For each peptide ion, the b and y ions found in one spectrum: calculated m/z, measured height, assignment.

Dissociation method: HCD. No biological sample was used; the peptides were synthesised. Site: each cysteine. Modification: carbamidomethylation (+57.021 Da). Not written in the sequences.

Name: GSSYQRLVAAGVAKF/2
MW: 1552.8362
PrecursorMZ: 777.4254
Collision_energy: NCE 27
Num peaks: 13
294.18 500 y2
365.22 375 y3
521.31 125 y5
545.79 250 b11²⁺
595.32 125 b12²⁺
663.38 125 y7
694.89 250 b14²⁺
891.47 250 b8
962.51 125 b9
1033.54 250 b10
1090.56 375 b11
1189.63 749 b12
1260.67 999 b13

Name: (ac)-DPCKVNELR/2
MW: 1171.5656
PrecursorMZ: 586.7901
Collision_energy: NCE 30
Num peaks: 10
175.12 20 y1
288.20 70 y2
379.73 10 y6²⁺
459.74 60 y7²⁺
508.27 999 y8²⁺
531.29 50 y4
630.36 90 y5
758.45 80 y6
918.48 40 y7
1015.54 10 y8

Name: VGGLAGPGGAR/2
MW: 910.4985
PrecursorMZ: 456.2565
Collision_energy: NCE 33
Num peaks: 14
157.10 140 b2
175.12 70 y1
214.12 370 b3
229.13 70 y5²⁺
257.64 20 y6²⁺
303.18 20 y3
327.20 40 b4
360.20 30 y4
457.25 310 y5
514.27 879 y6
585.31 999 y7
698.39 60 y8
755.42 180 y9
812.44 470 y10

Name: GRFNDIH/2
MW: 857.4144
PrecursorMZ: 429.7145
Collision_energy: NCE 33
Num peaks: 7
156.08 709 y1
214.13 30 b2
269.16 120 y2
295.64 10 b5²⁺
475.24 40 b4
590.27 999 b5
703.35 90 b6